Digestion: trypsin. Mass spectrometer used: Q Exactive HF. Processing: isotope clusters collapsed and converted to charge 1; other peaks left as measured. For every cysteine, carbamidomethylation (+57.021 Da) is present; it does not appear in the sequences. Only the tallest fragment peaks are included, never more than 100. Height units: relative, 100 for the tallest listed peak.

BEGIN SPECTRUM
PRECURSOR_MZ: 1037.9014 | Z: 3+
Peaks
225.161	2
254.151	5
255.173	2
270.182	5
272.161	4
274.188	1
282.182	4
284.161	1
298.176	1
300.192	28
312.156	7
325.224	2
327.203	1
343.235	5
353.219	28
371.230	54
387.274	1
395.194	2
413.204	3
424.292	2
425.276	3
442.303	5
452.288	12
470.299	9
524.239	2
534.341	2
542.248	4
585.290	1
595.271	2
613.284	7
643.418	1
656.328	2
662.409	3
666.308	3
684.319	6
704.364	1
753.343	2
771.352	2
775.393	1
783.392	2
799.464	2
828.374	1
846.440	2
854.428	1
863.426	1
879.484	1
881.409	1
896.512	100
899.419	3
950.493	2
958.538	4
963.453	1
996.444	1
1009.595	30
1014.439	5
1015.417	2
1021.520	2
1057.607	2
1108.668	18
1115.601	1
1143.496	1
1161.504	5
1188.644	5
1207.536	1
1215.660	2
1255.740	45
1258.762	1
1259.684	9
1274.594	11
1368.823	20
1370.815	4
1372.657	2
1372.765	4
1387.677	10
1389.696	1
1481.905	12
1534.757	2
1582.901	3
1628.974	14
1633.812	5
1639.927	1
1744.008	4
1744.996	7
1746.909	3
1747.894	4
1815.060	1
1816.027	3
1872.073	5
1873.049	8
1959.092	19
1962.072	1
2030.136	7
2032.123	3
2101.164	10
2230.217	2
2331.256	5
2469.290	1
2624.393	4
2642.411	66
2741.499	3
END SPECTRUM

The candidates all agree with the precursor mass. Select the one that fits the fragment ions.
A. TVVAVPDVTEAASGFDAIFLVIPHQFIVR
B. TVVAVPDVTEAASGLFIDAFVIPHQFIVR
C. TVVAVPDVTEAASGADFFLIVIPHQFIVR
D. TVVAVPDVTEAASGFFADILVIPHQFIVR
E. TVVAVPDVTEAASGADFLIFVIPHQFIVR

Choice E, TVVAVPDVTEAASGADFLIFVIPHQFIVR. Series b and y, matched ions: 24 for A, 23 for B, 25 for C, 22 for D and 27 for E.

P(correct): 99%
Peak identities:
y2 +VR: 274.188
y3 +I: 387.274
y4 +F: 534.341
y5 +Q: 662.409
y6 +H: 799.464
y7 +P: 896.512
y8 +I: 1009.595
y9 +V: 1108.668
y10 +F: 1255.740
y11 +I: 1368.823
y12 +L: 1481.905
y13 +F: 1628.974
y14 +D: 1744.008
y15 +A: 1815.060
y16 +G: 1872.073
y17 +S: 1959.092
y18 +A: 2030.136
y19 +A: 2101.164
y20 +E: 2230.217
y20++: 1115.601
y21 +T: 2331.256
y22++ +V: 1215.660
y24 +PD: 2642.411
y25 +V: 2741.499
b3 +TVV: 300.192
b4 +A: 371.230
b5 +V: 470.299
y7-NH3: 879.484
y24-H2O: 2624.393
b3-H2O: 282.182
b4-H2O: 353.219
b5-H2O: 452.288
a4: 343.235
a5: 442.303
internal VVA: 270.182
internal VPD: 312.156
internal PDVT: 413.204
internal PDVTE: 542.248
internal PDVTEA: 613.284
y14 isotope: 1744.996